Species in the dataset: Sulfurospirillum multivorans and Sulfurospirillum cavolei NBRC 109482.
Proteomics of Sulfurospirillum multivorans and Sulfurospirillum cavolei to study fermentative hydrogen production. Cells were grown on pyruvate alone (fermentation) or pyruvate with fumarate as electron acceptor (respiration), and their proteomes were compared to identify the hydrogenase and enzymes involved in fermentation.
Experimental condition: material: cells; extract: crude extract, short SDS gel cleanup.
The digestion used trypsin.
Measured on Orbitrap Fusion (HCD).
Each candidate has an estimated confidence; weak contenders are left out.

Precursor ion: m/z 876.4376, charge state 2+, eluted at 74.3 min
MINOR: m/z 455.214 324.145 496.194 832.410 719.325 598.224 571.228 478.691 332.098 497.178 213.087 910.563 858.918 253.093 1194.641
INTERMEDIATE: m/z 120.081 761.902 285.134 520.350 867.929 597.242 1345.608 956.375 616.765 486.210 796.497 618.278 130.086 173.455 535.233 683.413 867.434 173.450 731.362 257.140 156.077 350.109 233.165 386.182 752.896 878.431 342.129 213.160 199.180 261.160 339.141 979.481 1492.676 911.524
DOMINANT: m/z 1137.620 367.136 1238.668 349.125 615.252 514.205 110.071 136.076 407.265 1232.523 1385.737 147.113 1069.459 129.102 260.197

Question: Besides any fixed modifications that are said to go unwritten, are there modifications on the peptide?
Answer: No modification to report.

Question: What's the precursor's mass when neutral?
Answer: The m/z less the proton mass (1.00728), all multiplied by 2, is 1750.861 Da.

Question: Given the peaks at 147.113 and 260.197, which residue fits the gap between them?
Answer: The spacing comes out at 113.084. That corresponds to leucine or isoleucine (L/I), residue mass 113.084.

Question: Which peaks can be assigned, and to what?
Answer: {"1137.620": "y9", "367.136": "b3", "1238.668": "y10", "349.125": "b3-H2O", "615.252": "b5", "514.205": "b4", "110.071": "immonium H", "136.076": "immonium Y", "407.265": "y3", "1232.523": "b10", "1385.737": "y11", "147.113": "y1", "1069.459": "b9", "129.102": "y1-H2O", "260.197": "y2", "120.081": "immonium F", "761.902": "y12++", "285.134": "int. HF", "520.350": "y4", "867.929": "parent-NH3++", "597.242": "b5-H2O", "1345.608": "b11", "956.375": "b8", "616.765": "b10++", "486.210": "a4", "796.497": "y6", "618.278": "int. PEDLY", "130.086": "y1-NH3", "535.233": "b9++", "683.413": "y5", "867.434": "parent-H2O++", "731.362": "int. PEDLYI", "257.140": "int. HF-CO", "350.109": "b3-NH3", "233.165": "int. IF-CO", "386.182": "int. HFT", "752.896": "y12-H2O++", "342.129": "int. PED", "261.160": "int. IF", "339.141": "a3", "1492.676": "b12", "911.524": "y7", "455.214": "int. PEDL", "496.194": "b4-H2O", "598.224": "b5-NH3", "478.691": "b8++", "497.178": "b4-NH3", "253.093": "int. DH"}

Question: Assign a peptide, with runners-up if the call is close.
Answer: NDHFTPEDLYIFLK
Estimated probability: 99%